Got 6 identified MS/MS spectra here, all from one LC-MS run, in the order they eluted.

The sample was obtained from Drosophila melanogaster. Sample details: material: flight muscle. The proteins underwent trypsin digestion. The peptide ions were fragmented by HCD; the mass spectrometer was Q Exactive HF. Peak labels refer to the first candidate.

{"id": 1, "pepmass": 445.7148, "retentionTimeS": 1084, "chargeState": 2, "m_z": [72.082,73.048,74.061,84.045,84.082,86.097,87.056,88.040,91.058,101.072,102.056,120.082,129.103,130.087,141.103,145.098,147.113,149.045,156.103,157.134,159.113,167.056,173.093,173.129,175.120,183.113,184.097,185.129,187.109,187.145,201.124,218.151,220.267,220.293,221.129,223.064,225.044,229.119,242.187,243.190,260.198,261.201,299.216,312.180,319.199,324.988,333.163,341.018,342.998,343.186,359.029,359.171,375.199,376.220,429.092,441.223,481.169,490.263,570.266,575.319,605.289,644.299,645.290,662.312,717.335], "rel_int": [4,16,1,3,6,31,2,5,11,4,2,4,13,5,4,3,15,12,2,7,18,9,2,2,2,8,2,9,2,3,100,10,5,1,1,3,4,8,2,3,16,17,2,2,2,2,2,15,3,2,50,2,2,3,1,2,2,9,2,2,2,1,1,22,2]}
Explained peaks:
m/z 74.061: Imm-T
m/z 84.082: Imm-K-NH3
m/z 86.097: Imm-L/I
m/z 87.056: Imm-N
m/z 88.040: a1
m/z 129.103: y1-H2O
m/z 130.087: y1-NH3
m/z 145.098: internal TA-CO
m/z 147.113: y1
m/z 173.093: internal TA
m/z 201.124: a2
m/z 218.151: y2
m/z 229.119: b2
m/z 319.199: y3
m/z 376.220: y4
m/z 490.263: y5
m/z 605.289: y6
m/z 644.299: y7-H2O
m/z 645.290: y7-NH3
m/z 662.312: y7
Matches: {"DLGDNGTAK": "almost certain"}
Formula: C35H59N11O16 | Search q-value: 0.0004 | Precursor neutral mass: 889.415 Da | Order taken from the database: D1-L2

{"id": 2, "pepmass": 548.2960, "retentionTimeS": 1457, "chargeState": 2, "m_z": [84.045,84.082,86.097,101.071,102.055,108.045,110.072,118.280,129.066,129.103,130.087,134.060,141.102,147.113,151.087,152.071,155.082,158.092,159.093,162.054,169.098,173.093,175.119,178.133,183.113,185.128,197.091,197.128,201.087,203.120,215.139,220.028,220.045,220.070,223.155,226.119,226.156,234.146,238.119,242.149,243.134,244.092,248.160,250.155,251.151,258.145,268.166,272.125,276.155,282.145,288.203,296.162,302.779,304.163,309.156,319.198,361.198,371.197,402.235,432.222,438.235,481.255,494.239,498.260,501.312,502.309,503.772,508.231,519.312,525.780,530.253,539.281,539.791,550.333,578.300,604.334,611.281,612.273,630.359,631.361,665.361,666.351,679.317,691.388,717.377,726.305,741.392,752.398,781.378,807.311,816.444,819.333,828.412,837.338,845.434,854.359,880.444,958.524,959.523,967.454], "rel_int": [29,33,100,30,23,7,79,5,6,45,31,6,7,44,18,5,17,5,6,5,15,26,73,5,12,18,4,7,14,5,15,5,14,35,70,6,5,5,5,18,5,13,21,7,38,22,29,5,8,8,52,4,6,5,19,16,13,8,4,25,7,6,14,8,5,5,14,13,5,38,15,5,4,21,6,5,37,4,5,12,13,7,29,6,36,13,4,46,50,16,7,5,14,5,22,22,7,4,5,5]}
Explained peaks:
m/z 84.045: Imm-E-H2O
m/z 84.082: Imm-K-NH3
m/z 86.097: Imm-L/I
m/z 101.071: Imm-Q
m/z 102.055: Imm-E
m/z 110.072: Imm-H
m/z 129.103: y1-H2O
m/z 130.087: y1-NH3
m/z 147.113: y1
m/z 223.155: a2
m/z 251.151: b2
m/z 258.145: y2-H2O
m/z 276.155: y2
m/z 361.198: b3-H2O
m/z 539.281: precursor-H2O++
m/z 578.300: b5
m/z 691.388: b6
m/z 717.377: y6
m/z 828.412: y7-NH3
m/z 845.434: y7
m/z 958.524: y8
m/z 959.523: y8 iso1
Matches: {"HIQAQLEEK": "almost certain"}
Formula: C47H78N14O16 | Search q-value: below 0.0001 | Precursor neutral mass: 1094.577 Da | Order taken from the database: A4-Q5

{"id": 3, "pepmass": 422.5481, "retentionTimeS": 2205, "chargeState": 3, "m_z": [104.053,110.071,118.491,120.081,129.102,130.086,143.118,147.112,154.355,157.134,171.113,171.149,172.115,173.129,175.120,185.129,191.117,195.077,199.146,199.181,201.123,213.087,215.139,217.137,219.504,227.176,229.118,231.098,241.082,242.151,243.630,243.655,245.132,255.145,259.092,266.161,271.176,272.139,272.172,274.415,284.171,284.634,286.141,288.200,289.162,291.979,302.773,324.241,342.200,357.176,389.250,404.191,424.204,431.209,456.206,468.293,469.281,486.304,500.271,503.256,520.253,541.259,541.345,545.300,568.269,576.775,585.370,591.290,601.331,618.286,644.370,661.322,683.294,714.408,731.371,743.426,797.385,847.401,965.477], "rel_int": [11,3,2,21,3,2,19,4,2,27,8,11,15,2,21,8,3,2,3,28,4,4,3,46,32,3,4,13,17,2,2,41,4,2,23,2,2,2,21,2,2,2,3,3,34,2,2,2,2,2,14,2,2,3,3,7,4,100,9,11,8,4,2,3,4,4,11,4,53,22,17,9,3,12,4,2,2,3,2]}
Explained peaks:
m/z 104.053: Imm-M
m/z 110.071: Imm-H
m/z 129.102: y1-H2O
m/z 130.086: y1-NH3
m/z 147.112: y1
m/z 157.134: a2
m/z 185.129: b2
m/z 242.151: b3
m/z 266.161: y2-H2O
m/z 284.171: y2
m/z 284.634: y4++
m/z 424.204: y7-CH4SO++
m/z 431.209: y3
m/z 456.206: y7++
m/z 541.259: y9++
m/z 568.269: y4
m/z 576.775: y10++
m/z 683.294: y5
m/z 847.401: y7-CH4SO
Matches: {"LAGLDLDHM[Oxidation]HK": "highly likely"}
Formula: C54H88N16O17S | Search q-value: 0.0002 | Precursor neutral mass: 1264.622 Da | Order taken from the database: D5-L6
Likely interfering peptide: LLDVDNR (2+, m/z 422.73): y1 175.120, b2 227.176, y2 289.162, b3 342.200, y3 404.191, y4 503.256, y5 618.286, y6 731.371

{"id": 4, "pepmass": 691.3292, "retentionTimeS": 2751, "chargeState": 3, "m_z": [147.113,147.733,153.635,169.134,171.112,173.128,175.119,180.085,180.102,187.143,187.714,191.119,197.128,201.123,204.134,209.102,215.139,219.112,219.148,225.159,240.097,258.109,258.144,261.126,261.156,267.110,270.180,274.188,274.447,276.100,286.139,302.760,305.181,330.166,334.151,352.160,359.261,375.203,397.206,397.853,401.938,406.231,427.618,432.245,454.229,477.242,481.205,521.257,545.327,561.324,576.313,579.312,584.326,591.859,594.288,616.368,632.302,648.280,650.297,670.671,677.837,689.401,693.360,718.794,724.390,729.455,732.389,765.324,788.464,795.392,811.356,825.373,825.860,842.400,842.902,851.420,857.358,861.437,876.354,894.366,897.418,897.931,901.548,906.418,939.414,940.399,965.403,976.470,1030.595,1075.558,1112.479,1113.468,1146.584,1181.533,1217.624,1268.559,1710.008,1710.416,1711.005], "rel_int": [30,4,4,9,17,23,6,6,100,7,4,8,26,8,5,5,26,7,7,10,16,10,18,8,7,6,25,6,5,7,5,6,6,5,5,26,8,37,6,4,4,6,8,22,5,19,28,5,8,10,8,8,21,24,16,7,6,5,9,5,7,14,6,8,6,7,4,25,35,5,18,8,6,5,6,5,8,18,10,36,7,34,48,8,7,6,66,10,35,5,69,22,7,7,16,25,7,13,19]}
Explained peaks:
m/z 147.113: y1
m/z 197.128: b2-CH4SO
m/z 261.126: b2
m/z 359.261: y3
m/z 454.229: b4-CH4SO
m/z 561.324: y5
m/z 677.837: y12++
m/z 724.390: y6
m/z 842.400: y15++
m/z 842.902: y15++ iso1
m/z 857.358: b15++
m/z 861.437: y7
m/z 897.418: y16-H2O++
m/z 897.931: y16-NH3++
m/z 906.418: y16++
m/z 976.470: y8
m/z 1075.558: y9
m/z 1146.584: y10
m/z 1217.624: y11
Matches: {"LM[Oxidation]QEEAHAAVDHYSDLVK": "highly likely"}
Formula: C89H138N24O31S | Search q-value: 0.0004 | Precursor neutral mass: 2070.966 Da | Order taken from the database: L1-M2, E4-A6, S14-D15, L16-V17
Likely interfering peptide: DVHEIVLVGGSTR (2+, m/z 691.38): y1 175.119, b3 352.160, y5 477.242, b4 481.205, b5 594.288, b6 693.360, y8 788.464, y9 901.548

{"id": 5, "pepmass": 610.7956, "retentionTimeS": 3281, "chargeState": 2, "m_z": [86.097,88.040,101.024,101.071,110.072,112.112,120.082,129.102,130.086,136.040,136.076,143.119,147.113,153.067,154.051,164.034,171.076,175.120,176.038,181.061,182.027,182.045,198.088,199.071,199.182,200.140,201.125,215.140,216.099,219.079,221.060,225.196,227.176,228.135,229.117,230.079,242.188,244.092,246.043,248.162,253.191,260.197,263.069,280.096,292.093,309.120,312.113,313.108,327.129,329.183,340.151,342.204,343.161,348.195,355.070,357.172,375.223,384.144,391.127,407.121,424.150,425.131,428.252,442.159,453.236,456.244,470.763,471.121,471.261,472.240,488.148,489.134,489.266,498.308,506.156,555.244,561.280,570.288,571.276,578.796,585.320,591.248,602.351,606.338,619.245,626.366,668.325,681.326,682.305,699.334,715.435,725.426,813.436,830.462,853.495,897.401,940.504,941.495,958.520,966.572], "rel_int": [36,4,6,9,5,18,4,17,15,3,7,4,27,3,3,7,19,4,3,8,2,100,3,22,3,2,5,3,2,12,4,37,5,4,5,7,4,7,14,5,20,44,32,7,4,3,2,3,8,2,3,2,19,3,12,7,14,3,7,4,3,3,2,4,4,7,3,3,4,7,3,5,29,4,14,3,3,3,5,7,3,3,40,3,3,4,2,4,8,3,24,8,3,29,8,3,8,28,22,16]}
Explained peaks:
m/z 86.097: Imm-L/I
m/z 88.040: a1
m/z 101.071: Imm-Q
m/z 129.102: y1-H2O
m/z 130.086: y1-NH3
m/z 147.113: y1
m/z 199.071: b2-CH4SO
m/z 199.182: internal IL-CO
m/z 200.140: internal LN-CO
m/z 201.125: internal DI-CO
m/z 216.099: internal QD-CO
m/z 227.176: internal IL
m/z 228.135: internal LN
m/z 229.117: internal DI
m/z 230.079: internal ND
m/z 242.188: y2-H2O
m/z 244.092: internal QD
m/z 260.197: y2
m/z 263.069: b2
m/z 327.129: b3-CH4SO
m/z 342.204: internal DIL
m/z 343.161: internal LND
m/z 375.223: y3
m/z 391.127: b3
m/z 442.159: b4-CH4SO
m/z 456.244: internal DILN
m/z 470.763: y8-H2O++
m/z 471.261: y4-H2O
m/z 472.240: y4-NH3
m/z 488.148: b4-H2O
m/z 489.266: y4
m/z 506.156: b4
m/z 555.244: b5-CH4SO
m/z 578.796: precursor-CH4SO++
m/z 585.320: y5-NH3
m/z 591.248: a5
m/z 602.351: y5
m/z 619.245: b5
m/z 668.325: b6-CH4SO
m/z 715.435: y6
m/z 813.436: y7-NH3
m/z 830.462: y7
m/z 940.504: y8-H2O
m/z 941.495: y8-NH3
m/z 958.520: y8
Matches: {"DM[Oxidation]QDILNDLK": "almost certain"}
Formula: C50H85N13O20S | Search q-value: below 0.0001 | Precursor neutral mass: 1219.577 Da | Order taken from the database: D1-M2

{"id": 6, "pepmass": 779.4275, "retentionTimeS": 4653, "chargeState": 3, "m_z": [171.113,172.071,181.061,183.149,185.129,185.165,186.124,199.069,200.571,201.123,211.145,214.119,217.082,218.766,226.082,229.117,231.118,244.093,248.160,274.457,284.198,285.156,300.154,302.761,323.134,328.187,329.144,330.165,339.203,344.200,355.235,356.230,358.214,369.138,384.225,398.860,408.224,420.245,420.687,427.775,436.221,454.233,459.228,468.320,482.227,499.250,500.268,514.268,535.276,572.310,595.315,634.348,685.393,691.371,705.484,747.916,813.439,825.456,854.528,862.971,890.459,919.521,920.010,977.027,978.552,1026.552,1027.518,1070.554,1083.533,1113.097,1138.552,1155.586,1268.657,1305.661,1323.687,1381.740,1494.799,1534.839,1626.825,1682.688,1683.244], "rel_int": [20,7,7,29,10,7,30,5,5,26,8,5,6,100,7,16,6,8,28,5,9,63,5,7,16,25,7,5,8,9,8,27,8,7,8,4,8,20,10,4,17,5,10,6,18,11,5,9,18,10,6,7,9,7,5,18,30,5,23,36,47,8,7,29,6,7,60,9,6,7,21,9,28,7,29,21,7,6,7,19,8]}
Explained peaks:
m/z 171.113: b2
m/z 172.071: internal GN
m/z 186.124: internal NV-CO
m/z 201.123: internal DI-CO
m/z 214.119: internal NV
m/z 229.117: internal DI
m/z 231.118: internal VM
m/z 248.160: y2
m/z 285.156: b3
m/z 328.187: internal VDI
m/z 329.144: internal NVD
m/z 344.200: internal IVM
m/z 355.235: internal LLQ
m/z 356.230: a4
m/z 358.214: internal MLL
m/z 384.225: b4
m/z 408.224: y8-H2O++
m/z 420.245: y4
m/z 459.228: internal DIVM
m/z 468.320: internal LLLQ
m/z 482.227: b5-NH3
m/z 499.250: b5
m/z 514.268: y10++
m/z 535.276: y5
m/z 595.315: b6-NH3
m/z 634.348: y6
m/z 691.371: y13++
m/z 747.916: y14++
m/z 813.439: y15++
m/z 862.971: y16++
m/z 890.459: y9
m/z 919.521: y17++
m/z 977.027: y18++
m/z 1026.552: y19++
m/z 1027.518: y10
m/z 1138.552: y11-NH3
m/z 1155.586: y11
m/z 1268.657: y12
m/z 1381.740: y13
Matches: {"LGNVDIVMLLLQHGAQVDATTK": "almost certain"}
Formula: C102H174N28O32S | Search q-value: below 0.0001 | Precursor neutral mass: 2335.261 Da | Order taken from the database: L1-G2, G14-Q16, A19-T20, T21-K22